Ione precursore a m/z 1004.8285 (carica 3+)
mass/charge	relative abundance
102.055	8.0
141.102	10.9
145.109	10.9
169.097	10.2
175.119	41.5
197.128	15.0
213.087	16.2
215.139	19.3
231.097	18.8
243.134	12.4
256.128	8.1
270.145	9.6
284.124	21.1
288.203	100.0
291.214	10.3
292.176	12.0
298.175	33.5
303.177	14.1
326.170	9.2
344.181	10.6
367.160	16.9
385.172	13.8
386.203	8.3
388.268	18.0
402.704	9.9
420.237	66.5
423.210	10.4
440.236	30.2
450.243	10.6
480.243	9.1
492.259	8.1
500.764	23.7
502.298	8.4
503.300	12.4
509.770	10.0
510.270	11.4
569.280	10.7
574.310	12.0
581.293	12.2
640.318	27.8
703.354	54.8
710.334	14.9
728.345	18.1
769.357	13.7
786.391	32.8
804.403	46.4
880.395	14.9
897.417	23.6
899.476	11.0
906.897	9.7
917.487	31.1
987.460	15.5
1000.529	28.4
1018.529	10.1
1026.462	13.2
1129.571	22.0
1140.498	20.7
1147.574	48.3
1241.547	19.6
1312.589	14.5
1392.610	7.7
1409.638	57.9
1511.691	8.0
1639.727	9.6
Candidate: [+144.1021]-FQPGETLTEILETPATNEQEAEHQR
Confidence: very high
Formula: C126[13C]3H202N35[15N]O47
Monoisotopic mass: 3011.4594 Da
Explained intensity: 70%
Backbone bonds with an ion: 21 of 24
Protein match: Ras GTPase-activating-like protein IQGAP1 (Iqgap1, Q9JKF1)
Protein positions: 1398-1422
Taxon: Mus musculus
Stretches of unproven order: P3-G4, E12-T13
Peak labels:
102.055 → imm(E)
141.102 → int(PA-CO)
145.109 → intact tag
169.097 → int(PA)
175.119 → y1
197.128 → int(TL-H2O)
213.087 → int(ET-H2O)
215.139 → int(TL)
231.097 → int(ET)
243.134 → int(EI)
270.145 → int(TPA)
284.124 → int(PGE)
292.176 → b1
303.177 → y2
326.170 → int(ETL-H2O)
344.181 → int(ETL)
385.172 → int(PGET)
420.237 → b2
423.210 → y3-NH3
440.236 → y3
569.280 → y4
574.310 → b4
640.318 → y5
703.354 → b5
769.357 → y6
786.391 → b6-H2O
804.403 → b6
880.395 → y7-NH3
897.417 → y7
899.476 → b7-H2O
917.487 → b7
1000.529 → b8-H2O
1018.529 → b8
1026.462 → y8
1129.571 → b9-H2O
1140.498 → y9
1147.574 → b9
1241.547 → y10
1312.589 → y11
1392.610 → y12-NH3
1409.638 → y12
1639.727 → y14

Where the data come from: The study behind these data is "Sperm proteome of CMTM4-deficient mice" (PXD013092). Sample source (organism): Mus musculus. Experimental condition: material: sperm; itraq mix: Cmtm4 knockout and wild type. Protein cleavage by trypsin. Instrument of acquisition: Q Exactive.